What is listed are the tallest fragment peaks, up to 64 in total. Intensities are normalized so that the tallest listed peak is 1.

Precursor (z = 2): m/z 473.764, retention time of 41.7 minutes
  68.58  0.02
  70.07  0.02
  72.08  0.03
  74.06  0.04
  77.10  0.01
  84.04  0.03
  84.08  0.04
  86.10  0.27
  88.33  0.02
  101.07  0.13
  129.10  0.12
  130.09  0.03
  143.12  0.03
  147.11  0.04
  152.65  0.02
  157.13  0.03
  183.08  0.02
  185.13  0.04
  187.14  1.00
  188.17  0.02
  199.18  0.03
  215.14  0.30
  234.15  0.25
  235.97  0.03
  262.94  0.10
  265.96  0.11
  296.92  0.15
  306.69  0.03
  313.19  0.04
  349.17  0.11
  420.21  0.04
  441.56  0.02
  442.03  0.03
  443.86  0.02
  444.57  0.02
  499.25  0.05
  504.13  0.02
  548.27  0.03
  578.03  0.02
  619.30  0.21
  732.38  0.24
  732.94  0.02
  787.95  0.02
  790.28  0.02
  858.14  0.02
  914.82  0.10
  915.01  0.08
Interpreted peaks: 147.11 [y1 +K]; 234.15 [y2 +S]; 349.17 [y3 +N[Deamidated]]; 420.21 [y4 +A]; 548.27 [y5 +Q]; 619.30 [y6 +A]; 732.38 [y7 +L]; 215.14 [b2 +TL]; 129.10 [y1-H2O]; 130.09 [y1-NH3]; 74.06 [a1]; 187.14 [a2]; 157.13 [internal-LA-CO]; 185.13 [internal-LA]; 313.19 [internal-LAQ]; 84.04 [Q-NH3 immonium]; 84.08 [K-NH3 immonium]; 86.10 [L/I immonium]; 101.07 [Q immonium]
Shortlist: {"TLLAQAN[Deamidated]SK": "confident, 99%"}
PTMs: deamidation on N7
Monoisotopic mass: 945.5131 Da
Explained intensity: 73%
Cleavages seen: 7 of 8
Precursor neutral mass: 945.513 Da
Order taken from the database: T1-L2

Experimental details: The analysed material came from Homo sapiens. Recorded for this sample: strain: OVCAR5; material: exosomes from cell culture; health: epithelial ovarian cancer; method: Q Exactive LC-MS/MS. Cleaved with trypsin. The experiment used HCD for fragmentation.